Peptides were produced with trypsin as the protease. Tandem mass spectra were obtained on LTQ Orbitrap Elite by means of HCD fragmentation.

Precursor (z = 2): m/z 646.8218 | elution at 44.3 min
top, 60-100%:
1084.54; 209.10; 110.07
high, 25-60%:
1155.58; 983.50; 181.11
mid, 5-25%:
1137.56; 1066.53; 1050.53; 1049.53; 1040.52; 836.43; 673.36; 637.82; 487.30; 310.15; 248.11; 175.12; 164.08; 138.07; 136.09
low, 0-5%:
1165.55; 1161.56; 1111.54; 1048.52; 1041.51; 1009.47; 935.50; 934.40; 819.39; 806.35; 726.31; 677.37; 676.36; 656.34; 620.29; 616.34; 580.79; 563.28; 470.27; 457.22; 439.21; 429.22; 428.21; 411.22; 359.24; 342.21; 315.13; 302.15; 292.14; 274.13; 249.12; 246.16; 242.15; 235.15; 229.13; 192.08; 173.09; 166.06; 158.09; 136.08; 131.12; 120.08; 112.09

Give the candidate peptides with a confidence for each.
* HATFYGEQLAR (99%)

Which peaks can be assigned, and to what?
110.07 [imm. H]; 112.09 [imm. R-NH3]; 120.08 [imm. F]; 136.08 [imm. Y]; 158.09 [y1-NH3]; 173.09 [int. AT]; 175.12 [y1]; 181.11 [a2]; 209.10 [b2]; 229.13 [y2-NH3]; 242.15 [int. QL]; 246.16 [y2]; 249.12 [int. TF]; 292.14 [b3-H2O]; 310.15 [b3]; 315.13 [int. GEQ]; 342.21 [y3-NH3]; 359.24 [y3]; 428.21 [int. GEQL]; 429.22 [a4]; 439.21 [b4-H2O]; 457.22 [b4]; 470.27 [y4-NH3]; 487.30 [y4]; 616.34 [y5]; 620.29 [b5]; 637.82 [precursor-H2O^2+]; 656.34 [y6-NH3]; 673.36 [y6]; 806.35 [b7]; 819.39 [y7-NH3]; 836.43 [y7]; 934.40 [b8]; 983.50 [y8]; 1066.53 [y9-H2O]; 1084.54 [y9]; 1137.56 [y10-H2O]; 1155.58 [y10]

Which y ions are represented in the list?
y1, y2, y3, y4, y5, y6, y7, y8, y9 and y10.